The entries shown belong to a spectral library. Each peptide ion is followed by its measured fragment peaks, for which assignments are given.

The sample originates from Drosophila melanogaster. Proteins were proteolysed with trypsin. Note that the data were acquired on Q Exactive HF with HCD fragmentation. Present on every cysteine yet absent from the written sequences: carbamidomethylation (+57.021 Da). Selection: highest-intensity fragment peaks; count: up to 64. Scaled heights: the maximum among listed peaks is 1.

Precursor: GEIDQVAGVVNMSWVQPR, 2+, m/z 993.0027
m/z: 1343.689 Int.: 1.00 (y12)
m/z: 1272.660 Int.: 0.86 (y11)
m/z: 1116.566 Int.: 0.69 (y9)
m/z: 272.172 Int.: 0.38 (y2)
m/z: 1017.502 Int.: 0.34 (y8)
m/z: 1117.583 Int.: 0.28
m/z: 1442.745 Int.: 0.26 (y13)
m/z: 244.092 Int.: 0.24 (int DQ)
m/z: 772.411 Int.: 0.19 (y6)
m/z: 357.177 Int.: 0.19 (int IDQ)
m/z: 400.230 Int.: 0.18 (y3)
m/z: 1215.624 Int.: 0.17 (y10)
m/z: 253.130 Int.: 0.17
m/z: 1018.492 Int.: 0.14
m/z: 343.161 Int.: 0.13 (int DQV)
m/z: 235.119 Int.: 0.13
m/z: 187.071 Int.: 0.12 (b2)
m/z: 175.119 Int.: 0.12 (y1)
m/z: 156.077 Int.: 0.11
m/z: 903.451 Int.: 0.11 (y7)
m/z: 1345.672 Int.: 0.10
m/z: 499.300 Int.: 0.07 (y4)
m/z: 642.309 Int.: 0.07 (b6)
m/z: 597.288 Int.: 0.07
m/z: 685.380 Int.: 0.07 (y5)
m/z: 416.245 Int.: 0.06
m/z: 721.386 Int.: 0.06
m/z: 852.421 Int.: 0.06 (b9-NH3)
m/z: 286.141 Int.: 0.06
m/z: 387.198 Int.: 0.05
m/z: 1665.180 Int.: 0.05
m/z: 415.184 Int.: 0.05 (b4)
m/z: 200.140 Int.: 0.05 (int QV-CO)
m/z: 1375.677 Int.: 0.05
m/z: 300.156 Int.: 0.05 (b3)
m/z: 397.169 Int.: 0.05 (b4-H2O)
m/z: 770.373 Int.: 0.05 (b8)
m/z: 184.989 Int.: 0.05
m/z: 1161.582 Int.: 0.05
m/z: 290.111 Int.: 0.05
m/z: 274.244 Int.: 0.04
m/z: 1326.658 Int.: 0.04 (y12-NH3)
m/z: 1577.743 Int.: 0.04
m/z: 543.239 Int.: 0.04 (b5)
m/z: 1664.734 Int.: 0.04
m/z: 228.135 Int.: 0.04 (int QV)
m/z: 339.167 Int.: 0.04
m/z: 696.342 Int.: 0.04
m/z: 154.244 Int.: 0.04
m/z: 302.773 Int.: 0.04
m/z: 534.263 Int.: 0.04
m/z: 159.076 Int.: 0.04 (a2)
m/z: 430.155 Int.: 0.04
m/z: 369.138 Int.: 0.04
m/z: 757.917 Int.: 0.04
m/z: 585.300 Int.: 0.04
m/z: 840.414 Int.: 0.04
m/z: 600.275 Int.: 0.04
m/z: 1099.531 Int.: 0.04 (y9-NH3)
m/z: 362.206 Int.: 0.03
m/z: 274.115 Int.: 0.03
m/z: 768.382 Int.: 0.03
m/z: 1864.677 Int.: 0.03
m/z: 822.362 Int.: 0.03
P(correct): 99%